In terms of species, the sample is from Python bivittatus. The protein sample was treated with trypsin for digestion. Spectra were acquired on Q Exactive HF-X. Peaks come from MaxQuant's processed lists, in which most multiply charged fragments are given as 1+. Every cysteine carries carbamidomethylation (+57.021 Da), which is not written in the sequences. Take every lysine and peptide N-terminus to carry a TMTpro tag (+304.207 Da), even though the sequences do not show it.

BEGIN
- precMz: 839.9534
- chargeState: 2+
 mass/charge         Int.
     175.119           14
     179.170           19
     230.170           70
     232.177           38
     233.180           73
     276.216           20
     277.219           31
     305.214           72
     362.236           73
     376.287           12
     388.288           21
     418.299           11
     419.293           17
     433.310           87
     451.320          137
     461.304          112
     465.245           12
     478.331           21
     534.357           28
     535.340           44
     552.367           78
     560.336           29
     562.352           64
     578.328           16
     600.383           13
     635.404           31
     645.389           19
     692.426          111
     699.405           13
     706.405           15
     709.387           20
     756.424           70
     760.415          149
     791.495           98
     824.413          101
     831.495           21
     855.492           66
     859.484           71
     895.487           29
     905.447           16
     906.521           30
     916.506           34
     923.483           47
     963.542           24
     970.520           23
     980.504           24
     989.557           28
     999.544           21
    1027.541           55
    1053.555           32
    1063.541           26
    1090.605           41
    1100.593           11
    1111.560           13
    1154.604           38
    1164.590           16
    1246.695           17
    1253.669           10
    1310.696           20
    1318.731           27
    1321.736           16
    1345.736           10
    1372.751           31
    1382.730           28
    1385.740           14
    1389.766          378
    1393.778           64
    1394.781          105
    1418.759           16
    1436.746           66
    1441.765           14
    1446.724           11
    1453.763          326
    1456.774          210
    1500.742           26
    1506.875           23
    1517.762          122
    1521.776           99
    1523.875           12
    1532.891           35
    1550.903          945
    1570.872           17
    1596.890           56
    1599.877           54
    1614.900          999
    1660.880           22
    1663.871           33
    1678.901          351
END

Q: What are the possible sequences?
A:
1. GVTM(+15.99)DVGM(+15.99)TK (confidence 99%)

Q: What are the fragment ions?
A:
y1: 451.32
y2: 552.37
y3: 699.41
y4: 756.42
y5: 855.49
y6: 970.52
b1: 362.24
b2: 461.30
b3: 562.35
b4: 709.39
b5: 824.41
b6: 923.48
b7: 980.50
y2-17: 535.34
y3-64: 635.40
y4-64: 692.43
y5-64: 791.50
y6-64: 906.52
y7-64: 1053.56
y8-64: 1154.60
y9-64: 1253.67
b4-64: 645.39
b5-64: 760.42
b6-64: 859.48
b7-64: 916.51
b8-64: 1063.54
b9-64: 1164.59
a2: 433.31
a3: 534.36
a6: 895.49
parent: 1678.90
intact tag: 305.21

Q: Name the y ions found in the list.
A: y1, y2, y3, y4, y5 and y6.

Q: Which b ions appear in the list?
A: b1, b2, b3, b4, b5, b6 and b7.

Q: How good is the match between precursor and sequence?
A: m/z (calc) = 839.9536; error = -0.3 ppm.

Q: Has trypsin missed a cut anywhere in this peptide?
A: None present.